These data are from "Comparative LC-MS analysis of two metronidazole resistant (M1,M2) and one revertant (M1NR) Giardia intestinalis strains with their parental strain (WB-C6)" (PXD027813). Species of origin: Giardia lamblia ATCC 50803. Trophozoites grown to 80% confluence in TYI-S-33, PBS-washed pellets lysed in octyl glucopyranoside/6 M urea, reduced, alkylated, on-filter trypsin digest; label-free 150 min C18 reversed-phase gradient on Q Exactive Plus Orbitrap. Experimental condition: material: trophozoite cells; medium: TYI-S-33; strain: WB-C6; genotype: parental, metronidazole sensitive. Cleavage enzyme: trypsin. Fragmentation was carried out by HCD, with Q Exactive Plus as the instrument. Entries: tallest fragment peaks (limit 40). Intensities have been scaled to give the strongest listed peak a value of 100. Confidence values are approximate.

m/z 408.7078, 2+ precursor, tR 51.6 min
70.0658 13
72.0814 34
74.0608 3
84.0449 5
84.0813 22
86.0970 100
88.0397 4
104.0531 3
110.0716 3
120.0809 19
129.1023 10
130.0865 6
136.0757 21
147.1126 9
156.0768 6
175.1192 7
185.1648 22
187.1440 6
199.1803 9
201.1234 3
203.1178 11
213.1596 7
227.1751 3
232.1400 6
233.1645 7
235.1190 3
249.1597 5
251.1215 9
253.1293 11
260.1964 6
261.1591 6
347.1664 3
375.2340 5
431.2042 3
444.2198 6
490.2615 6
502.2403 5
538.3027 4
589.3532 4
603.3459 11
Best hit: FMLATPH (tentative)
Neutral mass: 815.401 Da
Fragment assignments: 156.0768 = y1 | 253.1293 = y2 | 538.3027 = y5 | 235.1190 = y2-H2O | 251.1215 = a2 | 70.0658 = imm. P | 74.0608 = imm. T | 86.0970 = imm. L/I | 104.0531 = imm. M | 110.0716 = imm. H | 120.0809 = imm. F